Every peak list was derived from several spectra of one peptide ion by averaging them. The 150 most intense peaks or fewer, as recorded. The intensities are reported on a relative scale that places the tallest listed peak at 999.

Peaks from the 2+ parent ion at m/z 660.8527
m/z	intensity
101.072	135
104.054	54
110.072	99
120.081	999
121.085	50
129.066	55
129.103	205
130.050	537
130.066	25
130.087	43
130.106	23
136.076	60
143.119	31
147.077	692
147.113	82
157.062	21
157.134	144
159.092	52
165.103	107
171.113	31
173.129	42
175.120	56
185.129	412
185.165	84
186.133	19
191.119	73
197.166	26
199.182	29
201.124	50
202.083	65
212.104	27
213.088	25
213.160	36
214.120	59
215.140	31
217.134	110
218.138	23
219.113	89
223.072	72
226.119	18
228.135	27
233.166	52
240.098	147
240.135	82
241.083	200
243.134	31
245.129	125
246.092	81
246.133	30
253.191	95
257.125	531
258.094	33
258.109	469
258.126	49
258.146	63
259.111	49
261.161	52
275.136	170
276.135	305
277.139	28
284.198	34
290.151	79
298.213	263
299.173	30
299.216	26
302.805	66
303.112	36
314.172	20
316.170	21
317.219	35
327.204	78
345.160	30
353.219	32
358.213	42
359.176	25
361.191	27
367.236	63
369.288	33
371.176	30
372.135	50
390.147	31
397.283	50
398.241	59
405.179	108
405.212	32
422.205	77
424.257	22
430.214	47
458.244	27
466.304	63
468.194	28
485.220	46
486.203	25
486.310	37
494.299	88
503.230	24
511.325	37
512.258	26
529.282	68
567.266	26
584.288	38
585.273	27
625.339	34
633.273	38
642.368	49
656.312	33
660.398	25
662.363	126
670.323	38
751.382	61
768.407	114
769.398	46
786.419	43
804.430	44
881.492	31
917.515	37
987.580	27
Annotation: 101.072 = Q immonium, 104.054 = M immonium, 120.081 = F immonium, 121.085 = F immonium+i, 129.066 = y1-18, 130.050 = y1-17, 147.077 = y1, 157.134 = a2, 173.129 = int. SL-28, 185.129 = b2, 185.165 = int. IV-28, 186.133 = b2+i, 201.124 = int. SL, 213.160 = int. IV, 214.120 = int. VN, 233.166 = int. LF-28, 240.135 = int. GSL-18, 246.092 = int. NM, 257.125 = y2-18, 258.109 = y2-17, 258.126 = y2-18+i, 258.146 = int. GSL, 259.111 = y2-17+i, 261.161 = int. LF, 275.136 = y2, 276.135 = int. FQ, 277.139 = int. FQ+i, 284.198 = int. AIV, 298.213 = b3, 299.216 = b3+i, 303.112 = int. NMG, 327.204 = int. IVN, 345.160 = int. VNM, 369.288 = a4, 390.147 = int. NMGS, 397.283 = b4, 398.241 = int. AIVN, 405.179 = y3-17, 405.212 = int. GSLF, 422.205 = y3, 458.244 = int. IVNM, 494.299 = b5-17, 511.325 = b5, 625.339 = b6-17, 642.368 = b6, 768.407 = b8-18, 769.398 = b8-17, 786.419 = b8, 881.492 = b9-18
What it could be: {"IAIVNMGSLFQQ": "high, 99%"}
PTMs: none | Elemental formula: C59H97N15O17S | Intensity explained: 65% | Bond coverage: 9 of 11 | Protein: Chaperone protein Skp (skp, P0AEU7) | Position in protein: 24-35 | Protein's organism: Escherichia coli

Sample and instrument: The sample under study is from Escherichia coli. Method used for fragmentation: HCD.